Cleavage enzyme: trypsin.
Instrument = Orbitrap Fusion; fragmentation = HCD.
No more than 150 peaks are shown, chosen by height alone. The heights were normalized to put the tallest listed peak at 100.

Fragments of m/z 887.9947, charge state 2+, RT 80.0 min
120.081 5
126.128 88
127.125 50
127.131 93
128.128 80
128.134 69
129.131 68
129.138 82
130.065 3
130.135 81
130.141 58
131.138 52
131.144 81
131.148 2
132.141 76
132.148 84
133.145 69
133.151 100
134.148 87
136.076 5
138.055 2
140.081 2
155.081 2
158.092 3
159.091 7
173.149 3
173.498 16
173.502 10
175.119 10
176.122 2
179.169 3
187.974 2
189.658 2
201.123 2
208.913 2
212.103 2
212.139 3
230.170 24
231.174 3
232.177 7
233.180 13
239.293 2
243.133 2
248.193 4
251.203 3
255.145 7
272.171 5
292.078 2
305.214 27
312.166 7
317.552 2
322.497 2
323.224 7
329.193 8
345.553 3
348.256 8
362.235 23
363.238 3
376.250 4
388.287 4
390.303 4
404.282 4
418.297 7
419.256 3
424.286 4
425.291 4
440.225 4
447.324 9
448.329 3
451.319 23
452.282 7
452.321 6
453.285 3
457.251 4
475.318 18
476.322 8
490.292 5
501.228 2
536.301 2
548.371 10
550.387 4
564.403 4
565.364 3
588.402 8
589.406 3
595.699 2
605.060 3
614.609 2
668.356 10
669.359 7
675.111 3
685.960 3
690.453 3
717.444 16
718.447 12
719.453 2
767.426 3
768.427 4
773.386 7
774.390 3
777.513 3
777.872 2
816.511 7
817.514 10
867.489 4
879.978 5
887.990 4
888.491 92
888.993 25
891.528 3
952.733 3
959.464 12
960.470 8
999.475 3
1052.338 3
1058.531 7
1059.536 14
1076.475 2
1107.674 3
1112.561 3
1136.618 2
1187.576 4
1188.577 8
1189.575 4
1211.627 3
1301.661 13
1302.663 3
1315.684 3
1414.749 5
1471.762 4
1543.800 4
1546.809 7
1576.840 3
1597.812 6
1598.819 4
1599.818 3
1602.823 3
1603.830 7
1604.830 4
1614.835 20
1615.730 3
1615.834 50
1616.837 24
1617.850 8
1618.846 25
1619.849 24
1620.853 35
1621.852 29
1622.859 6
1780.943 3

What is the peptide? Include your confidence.
(tmtpro)-GILEVWSTQQGPR (confident, 99%)

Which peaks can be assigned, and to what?
reporter ion 126.13 | reporter ion 127.13 | reporter ion 127.13 | reporter ion 128.13 | reporter ion 128.13 | reporter ion 129.13 | reporter ion 129.14 | reporter ion 130.14 | reporter ion 130.14 | reporter ion 131.14 | reporter ion 131.14 | reporter ion 131.15 | reporter ion 132.14 | reporter ion 132.15 | reporter ion 133.15 | reporter ion 133.15 | reporter ion 134.15 | y(1)-NH3+ 158.09 | immonium W 159.09 | y(1)+ 175.12 | y(1)+ iso1 176.12 | y(2)-NH3+ 255.15 | y(2)+ 272.17 | tag ion 305.21 | y(3)-NH3+ 312.17 | y(3)+ 329.19 | b(1)+ 362.24 | b(1)+ iso1 363.24 | y(4)-NH3+ 440.23 | a(2)+ 447.32 | a(2)+ iso1 448.33 | y(4)+ 457.25 | b(2)+ 475.32 | b(2)+ iso1 476.32 | b(3)+ 588.40 | b(3)+ iso1 589.41 | b(4)+ 717.44 | b(4)+ iso1 718.45 | b(4)+ iso2 719.45 | y(7)+ 773.39 | y(7)+ iso1 774.39 | b(5)+ 816.51 | precursor++ 887.99 | y(8)+ 959.46 | y(8)+ iso1 960.47 | y(9)+ 1058.53 | y(10)+ 1187.58

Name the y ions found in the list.
y1, y2, y3, y4, y7, y8, y9 and y10.

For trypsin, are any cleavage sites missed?
Missed cleavages: none.